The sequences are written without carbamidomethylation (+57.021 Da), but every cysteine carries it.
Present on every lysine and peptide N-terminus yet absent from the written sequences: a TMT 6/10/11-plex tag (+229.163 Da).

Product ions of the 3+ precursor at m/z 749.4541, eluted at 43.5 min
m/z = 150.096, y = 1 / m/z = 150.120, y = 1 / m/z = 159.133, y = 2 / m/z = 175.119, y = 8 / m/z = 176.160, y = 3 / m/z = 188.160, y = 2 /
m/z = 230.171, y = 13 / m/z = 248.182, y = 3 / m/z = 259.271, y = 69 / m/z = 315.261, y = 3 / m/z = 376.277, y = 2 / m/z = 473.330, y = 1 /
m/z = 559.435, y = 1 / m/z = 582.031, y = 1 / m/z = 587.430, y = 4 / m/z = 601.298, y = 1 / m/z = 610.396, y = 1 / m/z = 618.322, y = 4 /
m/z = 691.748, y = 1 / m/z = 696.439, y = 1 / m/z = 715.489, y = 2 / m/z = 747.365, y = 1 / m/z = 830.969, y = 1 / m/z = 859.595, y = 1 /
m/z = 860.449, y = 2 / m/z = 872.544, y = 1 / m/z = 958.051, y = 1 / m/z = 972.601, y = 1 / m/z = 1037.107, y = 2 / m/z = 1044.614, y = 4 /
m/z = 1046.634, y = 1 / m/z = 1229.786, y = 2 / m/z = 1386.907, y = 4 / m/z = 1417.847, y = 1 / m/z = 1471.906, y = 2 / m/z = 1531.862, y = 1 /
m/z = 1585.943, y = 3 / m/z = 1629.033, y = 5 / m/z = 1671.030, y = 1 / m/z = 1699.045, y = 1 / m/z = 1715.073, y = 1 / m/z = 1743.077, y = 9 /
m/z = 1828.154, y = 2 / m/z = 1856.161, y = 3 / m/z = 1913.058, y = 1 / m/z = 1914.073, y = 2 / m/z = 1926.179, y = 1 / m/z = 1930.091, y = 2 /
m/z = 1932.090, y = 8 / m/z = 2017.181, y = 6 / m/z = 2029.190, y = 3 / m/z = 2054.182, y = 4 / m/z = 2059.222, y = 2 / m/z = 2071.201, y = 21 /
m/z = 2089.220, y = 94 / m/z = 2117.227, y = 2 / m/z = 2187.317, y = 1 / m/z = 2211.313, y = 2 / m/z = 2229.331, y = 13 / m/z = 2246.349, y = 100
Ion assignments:
ion	m/z
y1	175.119
intact tag	230.171
a1	559.435
b1	587.430
y5-NH3	601.298
y5	618.322
b2	715.489
y6	747.365
y7	860.449
b7	1386.907
y12	1531.862
b9	1629.033
a10	1715.073
b10	1743.077
b11	1856.161
b12-NH3	1926.179
p	2246.349
Suggested sequence: KQGGSLKLENLSER
Certainty: strong, 90%
Explained intensity: 37%
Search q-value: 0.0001
Protein match: Anti-sigma-B factor antagonist (rsbV, P17903)
Precursor neutral mass: 2245.340 Da

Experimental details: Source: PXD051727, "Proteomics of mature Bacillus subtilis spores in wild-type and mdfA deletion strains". Taxonomy: Bacillus subtilis PY79. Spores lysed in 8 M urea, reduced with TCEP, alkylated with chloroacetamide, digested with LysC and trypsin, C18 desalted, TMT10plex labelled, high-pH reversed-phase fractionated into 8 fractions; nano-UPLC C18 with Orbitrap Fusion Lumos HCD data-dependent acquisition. Recorded for this sample: strain: PY79; material: mature spores; extract: high pH reversed-phase peptide fraction; fraction: 6. enzyme=trypsin.